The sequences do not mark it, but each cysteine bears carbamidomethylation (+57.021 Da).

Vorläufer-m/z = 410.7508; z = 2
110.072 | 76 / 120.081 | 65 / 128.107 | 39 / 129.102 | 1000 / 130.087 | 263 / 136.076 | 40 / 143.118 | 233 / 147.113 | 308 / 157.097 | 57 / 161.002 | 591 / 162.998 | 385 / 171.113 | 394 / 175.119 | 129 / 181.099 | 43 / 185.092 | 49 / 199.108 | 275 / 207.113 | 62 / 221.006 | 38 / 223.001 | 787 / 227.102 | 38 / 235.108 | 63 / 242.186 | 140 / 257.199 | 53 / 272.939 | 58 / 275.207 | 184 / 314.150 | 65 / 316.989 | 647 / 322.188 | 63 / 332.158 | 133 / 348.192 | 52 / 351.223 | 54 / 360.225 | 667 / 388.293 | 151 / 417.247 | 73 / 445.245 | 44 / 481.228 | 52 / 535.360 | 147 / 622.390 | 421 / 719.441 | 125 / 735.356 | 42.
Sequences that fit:
1) TPSFLKK (high, 99%)
Monoisotopic mass: 819.4854 Da
Matched intensity: 55%
Precursor neutral mass: 819.487 Da
Order not fixed by the main ion series: none
Assignments:
F immonium: 120.08
y1-H2O: 129.10
y1-NH3: 130.09
y1: 147.11
a2: 171.11
b2-H2O: 181.10
b2: 199.11
y2-H2O: 257.20
y2: 275.21
PSF-H2O internal: 314.15
PSF internal: 332.16
SFL internal: 348.19
y6-H2O^2+: 351.22
y6^2+: 360.23
y3: 388.29
PSFL internal: 445.25
y4: 535.36
y5: 622.39
y6: 719.44

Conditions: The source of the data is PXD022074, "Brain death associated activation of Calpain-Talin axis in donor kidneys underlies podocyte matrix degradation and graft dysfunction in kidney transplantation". Origin (species): Homo sapiens. Experimental condition: run type: fraction series; material: kidney cortex biopsy, pooled; fraction: gel slice 07. Digest: trypsin. MS/MS acquired on Q Exactive HF.